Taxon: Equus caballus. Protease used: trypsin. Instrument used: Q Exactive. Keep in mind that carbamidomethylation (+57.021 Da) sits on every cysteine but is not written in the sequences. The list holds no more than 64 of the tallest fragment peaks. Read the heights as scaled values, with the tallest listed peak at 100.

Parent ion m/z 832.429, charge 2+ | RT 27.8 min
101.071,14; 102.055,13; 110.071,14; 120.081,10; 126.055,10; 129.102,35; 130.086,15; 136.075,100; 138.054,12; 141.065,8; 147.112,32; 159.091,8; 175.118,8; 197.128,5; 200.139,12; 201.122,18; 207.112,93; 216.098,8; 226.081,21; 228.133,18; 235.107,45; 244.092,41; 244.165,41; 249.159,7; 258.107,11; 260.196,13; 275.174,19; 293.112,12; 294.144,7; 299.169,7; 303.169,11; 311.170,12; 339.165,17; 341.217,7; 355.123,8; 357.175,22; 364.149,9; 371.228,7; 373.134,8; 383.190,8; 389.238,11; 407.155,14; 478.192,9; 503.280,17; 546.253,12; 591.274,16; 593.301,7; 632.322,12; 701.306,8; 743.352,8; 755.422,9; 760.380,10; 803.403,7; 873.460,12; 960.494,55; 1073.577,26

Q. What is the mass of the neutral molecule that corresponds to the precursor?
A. 1662.843 Da; that is (m/z − 1.00728) times 2.

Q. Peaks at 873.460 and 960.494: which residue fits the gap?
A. Gap of 87.034 observed, consistent with residue mass 87.032 for serine (S).

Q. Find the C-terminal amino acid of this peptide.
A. Lysine, i.e. K.

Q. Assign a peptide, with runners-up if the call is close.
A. AYENLISLQENELK, 99%

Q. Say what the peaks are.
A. immonium Q = 101.071; immonium E = 102.055; y1-H2O = 129.102; y1-NH3 = 130.086; immonium Y = 136.075; y1 = 147.112; int. NL-CO = 200.139; int. IS = 201.122; a2 = 207.112; int. EN-CO = 216.098; int. EN-H2O = 226.081; int. NL = 228.133; b2 = 235.107; int. EN = 244.092; int. QE = 258.107; y2 = 260.196; int. YE = 293.112; int. ENL-H2O = 339.165; int. NLI = 341.217; int. ENE-H2O = 355.123; int. ENL = 357.175; b3 = 364.149; y3-H2O = 371.228; int. ENE = 373.134; y3 = 389.238; int. YEN = 407.155; b4 = 478.192; y4 = 503.280; b5 = 591.274; y5 = 632.322; y6-NH3 = 743.352; y6 = 760.380; y7 = 873.460; y8 = 960.494; y9 = 1073.577

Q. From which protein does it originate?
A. Nucleobindin 2 (NUCB2, A0A9L0TMZ6), residues 349 to 362; number of other genes with the same peptide: 1.

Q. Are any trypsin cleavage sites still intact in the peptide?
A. The peptide contains none.

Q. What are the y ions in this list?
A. y1, y2, y3, y4, y5, y6, y7, y8 and y9.

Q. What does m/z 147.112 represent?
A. That's y1 at m/z 147.112, in other words the last residue (K), charge 1+.